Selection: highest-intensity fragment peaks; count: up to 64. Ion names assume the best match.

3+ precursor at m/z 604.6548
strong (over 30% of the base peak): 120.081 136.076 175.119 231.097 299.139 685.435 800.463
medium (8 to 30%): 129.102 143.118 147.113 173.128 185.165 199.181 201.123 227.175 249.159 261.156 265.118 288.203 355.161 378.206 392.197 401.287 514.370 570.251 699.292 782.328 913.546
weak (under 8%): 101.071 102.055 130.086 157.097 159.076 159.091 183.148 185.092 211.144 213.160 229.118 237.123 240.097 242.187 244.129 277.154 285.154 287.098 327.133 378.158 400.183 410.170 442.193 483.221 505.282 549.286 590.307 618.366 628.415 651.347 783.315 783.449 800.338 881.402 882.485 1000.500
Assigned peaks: 175.119: y1; 288.203: y2; 401.287: y3; 514.370: y4; 628.415: y5; 685.435: y6; 800.463: y7; 913.546: y8; 185.092: b2; 442.193: b4; 570.251: b5; 699.292: b6; 800.338: b7; 782.328: b7-H2O; 783.315: b7-NH3; 881.402: b8-H2O; 157.097: a2; 285.154: int(GNL); 287.098: int(DGN); 355.161: int(PEQ); 400.183: int(LDGN); 483.221: int(PEQQ); 101.071: imm Q; 102.055: imm E
Candidate: SPEQQETVLDGNLIIR (confidence 99%)
Theoretical neutral mass: 1810.9425 Da; Precursor mass error: +0.0 ppm; Backbone bonds with an ion: 13 of 15; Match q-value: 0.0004; Source protein: Inter-alpha-trypsin inhibitor heavy chain H4 (ITIH4, Q14624); Taxon: Homo sapiens; Observed mass: 1810.943 Da; Order not fixed by the main ion series: S1-P2, E3-Q4

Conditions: Organisms in this study: Mycobacterium tuberculosis and Homo sapiens. Sample details: material: blood plasma; extract: FASP tryptic digest. The enzyme used for digestion was trypsin. Instrument: Q Exactive (fragmentation by HCD).